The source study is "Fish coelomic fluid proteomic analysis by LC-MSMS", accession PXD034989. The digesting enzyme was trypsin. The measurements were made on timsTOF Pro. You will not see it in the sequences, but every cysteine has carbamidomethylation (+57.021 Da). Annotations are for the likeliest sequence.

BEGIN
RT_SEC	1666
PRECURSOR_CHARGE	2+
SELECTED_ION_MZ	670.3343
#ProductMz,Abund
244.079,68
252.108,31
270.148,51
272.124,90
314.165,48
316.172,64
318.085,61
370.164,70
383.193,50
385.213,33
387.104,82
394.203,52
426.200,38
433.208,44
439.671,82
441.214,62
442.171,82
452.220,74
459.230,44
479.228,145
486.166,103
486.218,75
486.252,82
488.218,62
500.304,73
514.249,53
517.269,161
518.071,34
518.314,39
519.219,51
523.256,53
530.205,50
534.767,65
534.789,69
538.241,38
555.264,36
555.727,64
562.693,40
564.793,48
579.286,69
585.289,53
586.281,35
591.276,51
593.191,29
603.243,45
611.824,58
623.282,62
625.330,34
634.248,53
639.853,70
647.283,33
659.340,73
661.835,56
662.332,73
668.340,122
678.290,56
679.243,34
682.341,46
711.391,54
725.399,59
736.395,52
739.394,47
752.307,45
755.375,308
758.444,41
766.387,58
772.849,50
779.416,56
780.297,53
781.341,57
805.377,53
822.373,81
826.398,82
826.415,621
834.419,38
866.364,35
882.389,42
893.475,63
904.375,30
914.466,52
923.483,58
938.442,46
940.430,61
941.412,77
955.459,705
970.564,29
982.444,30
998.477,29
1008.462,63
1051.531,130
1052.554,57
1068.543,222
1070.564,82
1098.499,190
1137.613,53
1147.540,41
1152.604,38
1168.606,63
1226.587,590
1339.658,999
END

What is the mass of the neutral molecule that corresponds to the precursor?
In daltons, 1338.654, from (m/z − 1.00728) × 2.

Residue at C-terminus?
Arginine, R.

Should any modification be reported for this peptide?
No, nothing to report.

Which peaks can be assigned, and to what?
272.124 b3; 385.213 b4; 441.214 y3; 486.252 a5; 514.249 b5; 534.767 y9²⁺; 538.241 y4-NH3; 555.264 y4; 585.289 b6; 668.340 y5; 755.375 y6; 826.415 y7; 938.442 y8-NH3; 955.459 y8; 1051.531 y9-NH3; 1068.543 y9; 1147.540 b11-H2O; 1339.658 precursor

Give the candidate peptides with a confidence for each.
DGVIEASINHER (confidence 99%)